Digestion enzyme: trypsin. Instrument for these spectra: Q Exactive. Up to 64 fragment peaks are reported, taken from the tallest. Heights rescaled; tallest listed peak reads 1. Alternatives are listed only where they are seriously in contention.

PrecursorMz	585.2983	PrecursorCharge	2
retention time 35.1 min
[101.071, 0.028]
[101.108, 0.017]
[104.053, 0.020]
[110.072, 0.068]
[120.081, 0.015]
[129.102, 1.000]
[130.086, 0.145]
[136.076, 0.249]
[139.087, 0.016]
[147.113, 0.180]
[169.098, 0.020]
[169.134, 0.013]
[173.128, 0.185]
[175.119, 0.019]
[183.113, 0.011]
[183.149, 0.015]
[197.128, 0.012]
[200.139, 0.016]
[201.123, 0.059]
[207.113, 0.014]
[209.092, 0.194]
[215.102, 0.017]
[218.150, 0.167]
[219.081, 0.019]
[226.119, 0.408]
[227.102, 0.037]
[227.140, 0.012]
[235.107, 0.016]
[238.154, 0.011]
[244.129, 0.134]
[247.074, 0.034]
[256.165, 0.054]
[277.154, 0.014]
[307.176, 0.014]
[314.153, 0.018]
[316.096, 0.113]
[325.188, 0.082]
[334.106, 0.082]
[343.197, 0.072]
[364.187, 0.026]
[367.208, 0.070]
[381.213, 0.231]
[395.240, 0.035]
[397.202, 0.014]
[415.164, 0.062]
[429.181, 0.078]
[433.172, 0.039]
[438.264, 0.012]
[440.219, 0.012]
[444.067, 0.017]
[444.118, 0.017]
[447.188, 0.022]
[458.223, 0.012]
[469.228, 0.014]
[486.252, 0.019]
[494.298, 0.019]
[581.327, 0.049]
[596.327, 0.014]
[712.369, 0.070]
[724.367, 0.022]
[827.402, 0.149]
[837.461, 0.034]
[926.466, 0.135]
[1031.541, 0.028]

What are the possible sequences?
1) DKVDMSIYAK (99%)

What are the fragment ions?
101.108 (imm. K), 104.053 (imm. M), 129.102 (y1-H2O), 130.086 (y1-NH3), 136.076 (imm. Y), 147.113 (y1), 200.139 (y2-H2O), 201.123 (y2-NH3), 207.113 (internal YA-CO), 215.102 (internal VD), 218.150 (y2), 219.081 (internal MS), 226.119 (b2-H2O), 227.102 (b2-NH3), 235.107 (internal YA), 244.129 (b2), 247.074 (internal DM), 277.154 (internal IY), 316.096 (internal DMS-H2O), 325.188 (b3-H2O), 334.106 (internal DMS), 343.197 (b3), 364.187 (y3-NH3), 381.213 (y3), 433.172 (internal VDMS), 447.188 (internal DMSI), 458.223 (b4), 494.298 (y4), 581.327 (y5), 712.369 (y6), 827.402 (y7), 926.466 (y8)

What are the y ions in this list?
y1, y2, y3, y4, y5, y6, y7 and y8.

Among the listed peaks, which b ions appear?
b2, b3 and b4.

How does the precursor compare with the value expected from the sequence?
Taking 585.2972 as the calculated m/z, the error equals +1.9 ppm.